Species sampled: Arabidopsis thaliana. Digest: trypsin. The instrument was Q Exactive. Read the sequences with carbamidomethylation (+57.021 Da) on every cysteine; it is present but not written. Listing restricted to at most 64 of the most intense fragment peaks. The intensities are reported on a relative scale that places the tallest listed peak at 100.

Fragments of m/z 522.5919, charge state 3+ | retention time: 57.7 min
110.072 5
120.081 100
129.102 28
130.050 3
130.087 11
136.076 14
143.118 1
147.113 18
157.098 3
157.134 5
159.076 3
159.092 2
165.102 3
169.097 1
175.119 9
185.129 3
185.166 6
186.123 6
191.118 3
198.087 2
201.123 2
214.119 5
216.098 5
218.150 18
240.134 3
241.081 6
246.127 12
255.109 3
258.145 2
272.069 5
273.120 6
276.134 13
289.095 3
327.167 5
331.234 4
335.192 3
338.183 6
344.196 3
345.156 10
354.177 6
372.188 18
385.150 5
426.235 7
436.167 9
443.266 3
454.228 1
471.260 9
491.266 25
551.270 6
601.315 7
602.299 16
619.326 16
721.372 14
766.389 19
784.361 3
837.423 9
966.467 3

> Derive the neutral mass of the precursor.
The value is 1564.754 Da, the product of (m/z − 1.00728) and 3.

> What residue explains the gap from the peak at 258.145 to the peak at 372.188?
The separation is 114.043, consistent with asparagine (N) at residue mass 114.043.

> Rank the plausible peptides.
VGTNVEEAFQCIAK
Confidence in the match: confident

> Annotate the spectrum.
120.081: F immonium
129.102: a2+
130.087: y1-NH3+
147.113: y1+
157.098: b2+
157.134: int. IA-CO
159.076: int. GT
185.129: int. IA
186.123: int. NV-CO
198.087: int. TN-H2O
201.123: y2-NH3+
214.119: int. NV
216.098: int. TN
218.150: y2+
240.134: b3-H2O+
255.109: int. GTN-H2O
258.145: b3+
273.120: int. GTN
276.134: int. FQ
289.095: int. QC
331.234: y3+
344.196: a4+
345.156: int. CIA
354.177: b4-H2O+
372.188: b4+
436.167: int. FQC
454.228: b5-NH3+
471.260: b5+
491.266: y4+
602.299: y5-NH3+
619.326: y5+
766.389: y6+
837.423: y7+
966.467: y8+

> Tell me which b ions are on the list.
b2, b3, b4 and b5.

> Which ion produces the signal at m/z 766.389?
m/z 766.389, ion y6+, the last 6 residues (FQCIAK), charge 1+.